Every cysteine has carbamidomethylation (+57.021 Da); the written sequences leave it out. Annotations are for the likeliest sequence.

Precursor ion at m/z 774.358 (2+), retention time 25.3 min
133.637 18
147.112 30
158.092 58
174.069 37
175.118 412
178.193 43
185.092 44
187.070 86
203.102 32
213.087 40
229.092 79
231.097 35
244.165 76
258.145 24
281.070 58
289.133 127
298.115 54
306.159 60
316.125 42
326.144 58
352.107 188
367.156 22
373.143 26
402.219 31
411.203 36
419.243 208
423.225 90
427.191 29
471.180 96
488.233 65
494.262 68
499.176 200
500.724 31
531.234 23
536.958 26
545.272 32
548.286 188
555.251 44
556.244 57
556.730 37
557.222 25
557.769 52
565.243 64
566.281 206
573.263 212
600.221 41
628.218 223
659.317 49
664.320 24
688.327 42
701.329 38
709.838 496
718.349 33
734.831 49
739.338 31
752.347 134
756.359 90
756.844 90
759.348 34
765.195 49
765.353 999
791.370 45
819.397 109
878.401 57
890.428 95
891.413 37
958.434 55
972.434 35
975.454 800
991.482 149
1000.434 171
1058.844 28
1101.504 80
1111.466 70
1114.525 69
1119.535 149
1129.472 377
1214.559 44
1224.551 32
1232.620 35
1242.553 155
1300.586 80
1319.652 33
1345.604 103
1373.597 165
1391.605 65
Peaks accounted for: 158.092 is y1-NH3 | 175.118 is y1 | 185.092 is internal PS | 187.070 is internal GE | 203.102 is a2 | 213.087 is b2-H2O | 231.097 is b2 | 289.133 is y2-NH3 | 306.159 is y2 | 402.219 is y3-NH3 | 419.243 is y3 | 427.191 is b8-H2O++ | 488.233 is y8++ | 500.724 is b9++ | 548.286 is y4 | 555.251 is b5-H2O | 556.730 is b10-NH3++ | 557.222 is internal PSNEE | 557.769 is y9-NH3++ | 565.243 is b10++ | 566.281 is y9++ | 573.263 is b5 | 659.317 is y11++ | 701.329 is y12-NH3++ | 709.838 is y12++ | 739.338 is b7-H2O | 765.353 is prec-H2O++ | 791.370 is y6 | 878.401 is y7 | 958.434 is y8-NH3 | 972.434 is a9 | 975.454 is y8 | 1000.434 is b9 | 1111.466 is b10-H2O | 1114.525 is y9-NH3 | 1129.472 is b10 | 1214.559 is a11 | 1224.551 is b11-H2O | 1242.553 is b11 | 1300.586 is y11-NH3 | 1345.604 is a12 | 1373.597 is b12
Proposed sequence: ETGERPSNEEIMR
Confidence: 0.99
Other possibilities: -
Modified residues: none
Chemical formula: C61H102N20O25S
Theoretical neutral mass: 1546.7046 Da
Matched intensity: 67%
Bond coverage: 10 of 12
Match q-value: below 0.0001
From protein: Mitochondrial proton/calcium exchanger protein (LETM1, O95202)
Stretches of unproven order: G3-E4, N8-E9

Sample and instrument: Organism: Homo sapiens. The sample: material: retinal pigment epithelium, organelle-enriched fraction; clinical group: no AMD (Minnesota Grading System stage 1). Proteolysis: trypsin. The mass spectrometer was Orbitrap Fusion Lumos.